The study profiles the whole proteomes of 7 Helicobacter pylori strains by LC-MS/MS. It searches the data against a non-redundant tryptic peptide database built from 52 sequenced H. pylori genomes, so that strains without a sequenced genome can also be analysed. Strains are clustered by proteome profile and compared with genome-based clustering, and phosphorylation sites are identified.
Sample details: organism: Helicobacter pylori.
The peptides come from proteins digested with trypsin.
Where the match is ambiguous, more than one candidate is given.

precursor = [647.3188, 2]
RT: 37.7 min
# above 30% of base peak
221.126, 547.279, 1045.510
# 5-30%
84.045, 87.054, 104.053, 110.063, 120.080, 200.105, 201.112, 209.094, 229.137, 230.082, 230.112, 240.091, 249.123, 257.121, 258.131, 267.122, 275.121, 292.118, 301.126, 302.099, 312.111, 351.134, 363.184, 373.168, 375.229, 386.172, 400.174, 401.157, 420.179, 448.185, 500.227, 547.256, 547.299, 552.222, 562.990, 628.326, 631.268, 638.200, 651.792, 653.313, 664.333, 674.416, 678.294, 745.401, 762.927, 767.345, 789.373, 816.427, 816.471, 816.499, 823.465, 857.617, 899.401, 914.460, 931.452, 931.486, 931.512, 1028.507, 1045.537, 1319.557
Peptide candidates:
#1 TFNDAVVGDEVK (90%)
PTMs: none | Elemental formula: C56H88N14O21 | Backbone bonds with an ion: 5 of 11 | Stretches of unproven order: T1-F2, D4-A5, G8-D9, E10-K12
Fragment ions: y3 = 375.229, y5 = 547.279, y7 = 745.401, y9 = 931.486, y10 = 1045.510, b2 = 249.123, y6-H2O = 628.326, y9-NH3 = 914.460, y10-NH3 = 1028.507, b6-NH3 = 631.268, a2 = 221.126, int(GDE) = 302.099, int(FNDA) = 448.185, E-H2O immonium = 84.045, F immonium = 120.080